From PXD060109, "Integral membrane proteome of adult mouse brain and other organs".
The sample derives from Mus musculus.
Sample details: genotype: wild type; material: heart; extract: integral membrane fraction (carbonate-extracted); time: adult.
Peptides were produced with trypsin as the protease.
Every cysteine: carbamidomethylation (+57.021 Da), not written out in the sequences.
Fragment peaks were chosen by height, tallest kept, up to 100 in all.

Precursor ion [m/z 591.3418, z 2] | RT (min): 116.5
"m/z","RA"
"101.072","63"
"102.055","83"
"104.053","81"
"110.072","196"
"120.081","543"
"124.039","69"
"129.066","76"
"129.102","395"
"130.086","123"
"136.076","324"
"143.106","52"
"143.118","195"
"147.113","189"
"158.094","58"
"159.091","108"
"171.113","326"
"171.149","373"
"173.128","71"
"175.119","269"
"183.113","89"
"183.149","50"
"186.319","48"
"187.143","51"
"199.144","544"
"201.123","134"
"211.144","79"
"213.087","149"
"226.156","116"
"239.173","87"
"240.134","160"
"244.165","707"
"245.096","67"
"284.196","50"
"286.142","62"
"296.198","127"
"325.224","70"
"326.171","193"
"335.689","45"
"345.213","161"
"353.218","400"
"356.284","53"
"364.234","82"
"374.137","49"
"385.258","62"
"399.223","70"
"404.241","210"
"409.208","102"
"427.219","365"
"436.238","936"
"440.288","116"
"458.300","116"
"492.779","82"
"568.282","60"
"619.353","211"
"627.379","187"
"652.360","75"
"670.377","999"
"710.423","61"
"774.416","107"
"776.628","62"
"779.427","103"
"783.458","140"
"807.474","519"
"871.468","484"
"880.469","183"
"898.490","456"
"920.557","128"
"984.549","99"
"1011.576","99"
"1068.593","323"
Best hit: LGLS(+27.99)IPDLTPK [0.90]
Matched intensity: 41% | Bonds covered: 9 of 10 | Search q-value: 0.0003 | From protein: Transmembrane protein 65 (Tmem65, Q4VAE3) | Protein positions: 178-188 | Protein's organism: Mus musculus | Order not fixed by the main ion series: P6-D7
Peak annotations: y6 at 670.377; y2 at 244.165; y8 at 898.490; y1-H2O at 129.102; internal PDLT at 427.219; b2 at 171.113; y10 at 1068.593; a2 at 143.118; internal S(+27.99)IP at 326.171; y1 at 147.113; y8-H2O at 880.469; y3 at 345.213; y7 at 783.458; y1-NH3 at 130.086; y4 at 458.300; y2-H2O at 226.156; y4-H2O at 440.288; y9 at 1011.576; y6-H2O at 652.360; b4 at 399.223; internal GLS(+27.99) at 286.142; b3 at 284.196; y6^2 at 335.689